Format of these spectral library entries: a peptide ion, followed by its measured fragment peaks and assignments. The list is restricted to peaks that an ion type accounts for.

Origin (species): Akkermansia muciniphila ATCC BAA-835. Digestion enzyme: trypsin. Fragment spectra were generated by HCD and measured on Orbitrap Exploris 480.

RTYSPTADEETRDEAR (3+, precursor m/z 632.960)
175.119 34 = y_1, 246.156 68 = y_2, 374.191 46 = y_6²⁺, 375.199 23 = y_3, 438.712 14 = y_7²⁺,
503.233 98 = y_8²⁺, 508.251 16 = b_4, 626.958 34 = prec-H2O³⁺, 627.286 100 = prec-NH3³⁺, 730.347 13 = y_6-NH3,
761.843 42 = b_13²⁺, 826.363 88 = b_14²⁺, 861.886 22 = b_15²⁺, 870.888 36 = y_15²⁺, 892.416 58 = b_8,
1021.460 12 = b_9, 1150.495 17 = b_10
Conf.: 0.99